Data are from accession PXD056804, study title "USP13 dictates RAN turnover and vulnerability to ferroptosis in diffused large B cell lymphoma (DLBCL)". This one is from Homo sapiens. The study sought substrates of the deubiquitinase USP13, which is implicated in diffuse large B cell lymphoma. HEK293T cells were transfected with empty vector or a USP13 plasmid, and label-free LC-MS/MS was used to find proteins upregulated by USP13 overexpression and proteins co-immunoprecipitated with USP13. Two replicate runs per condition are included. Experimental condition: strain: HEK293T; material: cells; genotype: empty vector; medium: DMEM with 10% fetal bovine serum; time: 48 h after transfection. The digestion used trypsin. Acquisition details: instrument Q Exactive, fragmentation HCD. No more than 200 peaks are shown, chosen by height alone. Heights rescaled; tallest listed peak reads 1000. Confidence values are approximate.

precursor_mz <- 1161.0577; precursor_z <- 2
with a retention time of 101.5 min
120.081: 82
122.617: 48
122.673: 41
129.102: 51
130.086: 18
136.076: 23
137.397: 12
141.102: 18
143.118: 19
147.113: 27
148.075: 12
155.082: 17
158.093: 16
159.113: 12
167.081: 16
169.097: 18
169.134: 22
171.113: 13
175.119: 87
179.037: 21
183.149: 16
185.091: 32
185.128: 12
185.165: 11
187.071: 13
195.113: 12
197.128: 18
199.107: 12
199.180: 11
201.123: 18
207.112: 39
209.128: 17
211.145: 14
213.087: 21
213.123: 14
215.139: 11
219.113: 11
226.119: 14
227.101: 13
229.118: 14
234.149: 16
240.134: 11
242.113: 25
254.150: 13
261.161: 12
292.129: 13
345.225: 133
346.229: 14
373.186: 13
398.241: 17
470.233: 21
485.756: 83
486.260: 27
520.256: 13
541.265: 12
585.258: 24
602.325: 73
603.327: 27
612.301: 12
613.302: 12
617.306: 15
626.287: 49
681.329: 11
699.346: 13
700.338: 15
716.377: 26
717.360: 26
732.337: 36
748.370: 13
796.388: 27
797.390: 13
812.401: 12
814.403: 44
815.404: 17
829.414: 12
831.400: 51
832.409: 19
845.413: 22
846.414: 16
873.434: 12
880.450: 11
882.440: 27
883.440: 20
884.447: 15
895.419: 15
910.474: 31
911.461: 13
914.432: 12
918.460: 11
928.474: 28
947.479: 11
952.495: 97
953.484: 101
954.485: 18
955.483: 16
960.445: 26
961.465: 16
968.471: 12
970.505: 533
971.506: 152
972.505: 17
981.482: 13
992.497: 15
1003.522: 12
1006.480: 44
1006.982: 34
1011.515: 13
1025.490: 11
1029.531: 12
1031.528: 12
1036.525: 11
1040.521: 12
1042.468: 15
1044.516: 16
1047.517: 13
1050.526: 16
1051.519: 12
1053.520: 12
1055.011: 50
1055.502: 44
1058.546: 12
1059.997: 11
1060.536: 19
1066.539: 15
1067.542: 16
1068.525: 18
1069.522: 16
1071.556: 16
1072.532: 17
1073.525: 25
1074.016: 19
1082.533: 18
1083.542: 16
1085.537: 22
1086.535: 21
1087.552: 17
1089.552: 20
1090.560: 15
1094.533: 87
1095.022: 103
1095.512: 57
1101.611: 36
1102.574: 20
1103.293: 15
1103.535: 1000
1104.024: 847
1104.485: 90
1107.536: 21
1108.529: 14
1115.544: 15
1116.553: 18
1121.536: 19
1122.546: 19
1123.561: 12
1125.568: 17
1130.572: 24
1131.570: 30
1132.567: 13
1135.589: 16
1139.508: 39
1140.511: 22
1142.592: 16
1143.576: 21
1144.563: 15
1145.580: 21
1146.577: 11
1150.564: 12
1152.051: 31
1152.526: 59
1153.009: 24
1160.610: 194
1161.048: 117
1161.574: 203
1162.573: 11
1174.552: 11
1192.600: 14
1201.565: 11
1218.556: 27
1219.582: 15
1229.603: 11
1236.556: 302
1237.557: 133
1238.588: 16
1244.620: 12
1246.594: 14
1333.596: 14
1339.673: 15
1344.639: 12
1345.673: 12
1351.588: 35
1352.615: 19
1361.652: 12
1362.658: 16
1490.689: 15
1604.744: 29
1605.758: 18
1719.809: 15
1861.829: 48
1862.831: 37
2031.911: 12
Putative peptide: N[Deamidated]PPGFAFVEFEDPRDAADAVR
Match confidence: 0.99
Modified residues: deamidation on N1
Monoisotopic mass: 2320.0760 Da
Error: +10.7 ppm
Bond coverage: 14 of 20
Species: Homo sapiens
Residues the ladder does not order: G4-A6, F10-E11, P13-R14, A19-V20
Fragment annotation: imm F at 120.08; internal-AV-CO at 143.12; internal-PG at 155.08; y1-NH3 at 158.09; internal-AV at 171.11; y1 at 175.12; a2 at 185.09; internal-DA at 187.07; internal-PP at 195.11; internal-VE-CO at 201.12; b2 at 213.09; internal-FA at 219.11; internal-VE at 229.12; b3-H2O at 292.13; y3 at 345.23; y3 M+1 at 346.23; internal-PGFA at 373.19; internal-PPGFA at 470.23; internal-PGFAF at 520.26; b6 at 585.26; y6 at 602.33; y6 M+1 at 603.33; internal-PPGFAF at 617.31; internal-PRDAAD at 626.29; y12^2 at 681.33; y7-H2O at 699.35; y7 at 717.36; b7 at 732.34; b8 at 831.40; b8 M+1 at 832.41; y16-H2O^2 at 895.42; y9-H2O at 952.50; y9-NH3 at 953.48; y9-NH3 M+1 at 954.49; y9-NH3 M+2 at 955.48; b9 at 960.45; y9 at 970.51; y9 M+1 at 971.51; y9 M+2 at 972.51; y18^2 at 1006.48; y18^2 M+1 at 1006.98; y19^2 at 1055.01; y19^2 M+1 at 1055.50; y10 at 1085.54; y10 M+1 at 1086.54; y10 M+2 at 1087.55; y20-H2O^2 at 1094.53; y20-H2O^2 M+1 at 1095.02; y20-H2O^2 M+2 at 1095.51; y20^2 at 1103.54; y20^2 M+1 at 1104.02; precursor-H2O^2 at 1152.05; precursor-NH3^2 at 1152.53; precursor-NH3^2 M+1 at 1153.01; precursor^2 at 1161.05; b11-H2O at 1218.56; b11 at 1236.56; b11 M+1 at 1237.56; y12-NH3 at 1344.64; b12 at 1351.59; y12 at 1361.65; y12 M+1 at 1362.66; y13 at 1490.69; b14 at 1604.74; b14 M+1 at 1605.76; b17 at 1861.83; b17 M+1 at 1862.83